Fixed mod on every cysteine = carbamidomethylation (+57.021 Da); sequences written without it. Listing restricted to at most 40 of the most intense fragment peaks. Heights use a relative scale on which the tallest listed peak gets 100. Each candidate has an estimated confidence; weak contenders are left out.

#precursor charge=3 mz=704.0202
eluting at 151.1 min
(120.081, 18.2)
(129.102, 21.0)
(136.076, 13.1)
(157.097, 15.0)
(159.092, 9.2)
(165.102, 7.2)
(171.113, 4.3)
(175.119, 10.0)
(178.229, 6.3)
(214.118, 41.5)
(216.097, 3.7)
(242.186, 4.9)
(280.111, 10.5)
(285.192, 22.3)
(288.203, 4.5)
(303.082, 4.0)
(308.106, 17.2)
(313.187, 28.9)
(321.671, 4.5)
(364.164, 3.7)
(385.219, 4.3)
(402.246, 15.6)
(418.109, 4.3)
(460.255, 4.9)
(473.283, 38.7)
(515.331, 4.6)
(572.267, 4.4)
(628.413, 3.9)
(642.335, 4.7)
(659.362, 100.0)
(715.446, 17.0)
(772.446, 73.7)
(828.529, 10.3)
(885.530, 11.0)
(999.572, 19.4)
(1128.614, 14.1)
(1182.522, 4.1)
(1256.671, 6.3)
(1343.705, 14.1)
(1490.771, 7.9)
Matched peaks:
120.08: imm. F
129.10: a1
157.10: b1
159.09: imm. W
175.12: y1
214.12: b2
216.10: internal SQ
280.11: internal FC-28
285.19: a3
288.20: y2
308.11: internal FC
313.19: b3
321.67: y5-17(2+)
385.22: y3-17
402.25: y3
460.26: b4
473.28: y4
642.34: y5-17
659.36: y5
772.45: y6
885.53: y7
999.57: y8
1128.61: y9
1256.67: y10
1343.71: y11
1490.77: y12
Call: (carb)-LGVFCFSQENIIWANLR 85%
Modified residues: carbamylation on the N-terminus | Precursor mass error: -3.7 ppm | Intensity explained: 85% | Backbone bonds with an ion: 16 of 16 | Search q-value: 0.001 | Source protein: Cartilage oligomeric matrix protein (COMP, P49747) | Protein positions: 722-738 | Taxon: Homo sapiens | Neutral mass: 2109.039 Da

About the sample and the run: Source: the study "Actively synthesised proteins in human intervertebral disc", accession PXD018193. The sample analysed here came from Homo sapiens. Sample details: material: annulus fibrosus; treatment: ex vivo explant culture with heavy arginine and lysine in hypoxia (1% oxygen); time: 7 days; medium: arginine- and lysine-free alpha-MEM with 10% dialysed FBS, Arg6 and Lys4. The proteins were cleaved with trypsin. Which instrument and fragmentation? Orbitrap Fusion Lumos and HCD.